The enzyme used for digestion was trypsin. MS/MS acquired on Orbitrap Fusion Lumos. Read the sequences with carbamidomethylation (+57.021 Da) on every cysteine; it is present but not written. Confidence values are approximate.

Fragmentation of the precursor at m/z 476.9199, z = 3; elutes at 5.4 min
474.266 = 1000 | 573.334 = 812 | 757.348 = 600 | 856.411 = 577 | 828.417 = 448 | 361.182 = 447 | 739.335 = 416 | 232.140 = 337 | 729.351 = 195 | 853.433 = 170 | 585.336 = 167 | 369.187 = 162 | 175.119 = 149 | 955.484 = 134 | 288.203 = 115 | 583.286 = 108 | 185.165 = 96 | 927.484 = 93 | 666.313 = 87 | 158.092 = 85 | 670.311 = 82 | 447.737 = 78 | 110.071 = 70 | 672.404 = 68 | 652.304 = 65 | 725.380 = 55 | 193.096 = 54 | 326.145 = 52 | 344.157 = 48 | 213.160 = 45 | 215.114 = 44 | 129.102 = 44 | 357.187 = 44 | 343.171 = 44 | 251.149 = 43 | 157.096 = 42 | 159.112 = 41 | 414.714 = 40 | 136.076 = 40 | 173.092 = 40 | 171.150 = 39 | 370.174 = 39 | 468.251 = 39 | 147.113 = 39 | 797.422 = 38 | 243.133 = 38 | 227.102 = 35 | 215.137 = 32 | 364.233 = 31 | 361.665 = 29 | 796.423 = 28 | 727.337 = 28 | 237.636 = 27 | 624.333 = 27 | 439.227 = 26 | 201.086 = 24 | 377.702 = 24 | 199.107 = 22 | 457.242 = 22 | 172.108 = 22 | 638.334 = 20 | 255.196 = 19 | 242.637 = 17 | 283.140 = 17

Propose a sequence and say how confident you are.
AERPESSVVLEGR
How sure: 99%
Next best: none found

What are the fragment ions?
158.092 -> y1-17, 173.092 -> a2, 175.119 -> y1, 185.165 -> VL-28 internal, 199.107 -> PE-28 internal, 201.086 -> b2, 213.160 -> VL internal, 215.114 -> y2-17, 215.137 -> LE-28 internal, 227.102 -> PE internal, 232.140 -> y2, 237.636 -> y4^2, 243.133 -> LE internal, 283.140 -> b5-18^2, 343.171 -> y3-18, 344.157 -> y3-17, 357.187 -> b3, 361.182 -> y3, 370.174 -> b7-18^2, 457.242 -> y4-17, 474.266 -> y4, 573.334 -> y5, 583.286 -> b5, 652.304 -> b6-18, 670.311 -> b6, 672.404 -> y6, 729.351 -> a7, 739.335 -> b7-18, 757.348 -> b7, 828.417 -> a8, 856.411 -> b8, 927.484 -> a9, 955.484 -> b9

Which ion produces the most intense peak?
At m/z 474.266: y4, corresponding to the last 4 residues (LEGR), charge 1+.

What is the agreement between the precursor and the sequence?
m/z calculated: 476.9196. Resulting error: +0.7 ppm.

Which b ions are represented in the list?
b2, b3, b5, b6, b7, b8 and b9.